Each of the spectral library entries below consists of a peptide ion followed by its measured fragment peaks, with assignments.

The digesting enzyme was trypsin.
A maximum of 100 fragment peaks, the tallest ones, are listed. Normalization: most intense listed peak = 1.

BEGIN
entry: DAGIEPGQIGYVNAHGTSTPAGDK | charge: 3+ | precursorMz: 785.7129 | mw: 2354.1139
171.112  0.114 int(GI)
172.108  0.034
186.087  0.176 int(GQ)
187.071  0.402 b2
193.097  0.023 int(GY-CO)
197.128  0.029
199.071  0.076
209.092  0.070
216.099  0.022 a3
221.093  0.027 int(GY)
226.082  0.031 b3-H2O
226.118  0.059 int(PAG)
242.149  0.026 int(QI)
243.134  0.027 int(IE)
244.093  1.000 b3
254.149  0.029
255.146  0.040
261.155  0.033
283.140  0.832 int(PGQ)
299.171  0.029 int(GQI)
312.049  0.140
319.162  0.141 y3
329.182  0.395 a4
330.060  0.233
334.125  0.037
341.146  0.152 int(PAGD)
355.124  0.057
357.177  0.194 b4
368.229  0.100
373.136  0.046
390.198  0.059 y4
394.173  0.163
396.224  0.124 int(PGQI)
408.224  0.024
410.026  0.247
428.037  0.433
433.158  0.045
453.245  0.020 int(PGQIG)
458.222  0.077 a5
462.235  0.019 int(QIGY)
469.240  0.058 y5-H2O
479.262  0.127
485.734  0.022 y10++
486.220  0.079 b5
487.251  0.742 y5
507.256  0.032
508.002  0.440
533.247  0.024
564.276  0.070
588.304  0.098 y6
616.310  0.062 int(PGQIGY)
616.935  0.022
624.308  0.021
633.280  0.032
642.306  0.027
669.295  0.019
675.328  0.127 y7
676.216  0.024
698.346  0.019
700.374  0.024
708.339  0.037
709.344  0.052 y14++
715.372  0.034
729.349  0.089
737.845  0.141 y15++
744.815  0.029
757.387  0.070
776.378  0.105 y8
794.395  0.137 y16++
797.370  0.046
815.387  0.019 y9-H2O
825.349  0.054
833.402  0.526 y9
887.438  0.087
910.396  0.106
926.950  0.038 y19-NH3++
935.448  0.118 y19++
935.956  0.165 y19++ 13C
952.429  0.077
970.457  0.451 y10
1003.393  0.025
1037.518  0.052
1038.538  0.022
1041.498  0.128 y11
1048.506  0.019
1065.485  0.029
1139.515  0.020
1155.536  0.438 y12
1254.605  0.230 y13
1274.614  0.131
1328.574  0.022
1347.626  0.023
1365.640  0.040
1369.559  0.083
1417.670  0.098 y14
1458.667  0.022
1474.690  0.484 y15
1573.575  0.033
1587.759  0.076 y16
1847.790  0.138
END
Confidence: 99%

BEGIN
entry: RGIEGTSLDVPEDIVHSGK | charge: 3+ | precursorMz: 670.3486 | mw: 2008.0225
141.103  0.016
147.113  0.052 y1
159.077  0.016
169.133  0.012
175.119  0.090
185.091  0.011
185.165  0.013
186.088  0.030
187.071  0.013
195.077  0.018
197.129  0.015
199.108  0.027
199.181  0.012
201.123  0.014
204.135  0.026 y2
212.104  0.015
213.087  0.014
225.098  0.035
227.102  0.020
229.118  0.018
237.135  0.014
240.098  0.064
250.092  0.020
258.108  0.019
259.111  0.079
261.126  0.044
291.166  0.070 y3
292.092  0.011
293.099  0.093
299.171  0.026
312.050  0.195
314.039  0.064
330.060  0.251
342.130  0.075 int(PED)
342.172  0.017 b7-H2O++
353.179  0.011
355.067  0.012
359.028  0.117
360.199  0.077
361.027  0.091
410.025  0.273
410.212  0.055 y4-H2O
426.986  0.020
427.217  0.027
428.037  0.508
428.224  0.149 y4
455.216  0.012 int(PEDI)
456.256  0.075 b4
463.945  0.031
473.285  0.101
480.953  0.022
508.003  0.296
513.280  0.016 b5
527.292  0.061 y5
531.967  0.012
532.259  0.012
539.252  0.018
543.910  0.012
561.922  0.051
565.005  0.018
586.366  0.074
614.329  0.039 b6
638.315  0.064
640.376  0.014 y6
664.306  0.018
683.347  0.067 b7-H2O
687.348  0.044
691.345  0.054 int(PEDIVH)
700.352  0.024
701.359  0.155 b7
716.350  0.017
740.366  0.012 y14-NH3++
749.356  0.107
749.443  0.011
749.871  0.100
755.408  0.088 y7
778.369  0.027
786.431  0.014
809.449  0.025
812.415  0.026
814.434  0.029 b8
850.477  0.069
857.480  0.052
884.445  0.067 y8
912.451  0.026 b9-NH3
929.470  1.000 b9
932.504  0.014
963.492  0.015 y9-H2O
978.537  0.021
981.502  0.450 y9
1016.514  0.012
1025.445  0.013
1028.537  0.082 b10
1098.588  0.013
1126.562  0.013
1171.585  0.021
1205.193  0.013
1302.105  0.013
1315.594  0.015
1501.788  0.247
END
Confidence: 99%